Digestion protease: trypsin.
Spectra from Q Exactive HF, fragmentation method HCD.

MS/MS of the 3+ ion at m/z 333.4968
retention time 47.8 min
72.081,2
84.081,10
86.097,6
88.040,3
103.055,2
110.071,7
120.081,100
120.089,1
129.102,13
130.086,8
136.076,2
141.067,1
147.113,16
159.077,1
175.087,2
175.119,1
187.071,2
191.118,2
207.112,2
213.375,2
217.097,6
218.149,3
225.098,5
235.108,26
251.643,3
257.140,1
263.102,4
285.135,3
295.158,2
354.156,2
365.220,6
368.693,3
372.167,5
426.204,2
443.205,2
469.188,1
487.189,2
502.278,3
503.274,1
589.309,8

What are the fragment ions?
{"y1 +K": 147.113, "y2 +A": 218.149, "y3 +F": 365.220, "y4 +H": 502.278, "y4^2+": 251.643, "y5 +S": 589.309, "y5^2+": 295.158, "y6^2+ +F": 368.693, "y7^2+ +D": 426.204, "b2 +FD": 263.102, "y1-H2O": 129.102, "y1-NH3": 130.086, "a2": 235.108, "internal SH": 225.098, "internal HF-CO": 257.140, "internal HF": 285.135, "internal FSH-H2O": 354.156, "internal FSH": 372.167, "internal SHFA": 443.205, "imm(K-NH3)": 84.081, "imm(D)": 88.040, "imm(H)": 110.071, "imm(F)": 120.081}

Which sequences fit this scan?
FDFSHFAK
How sure: 0.99
Also possible: n/a

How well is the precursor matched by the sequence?
Since the calculated m/z is 333.4959, the error works out to +2.8 ppm.

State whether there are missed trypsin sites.
Missed cleavages: none.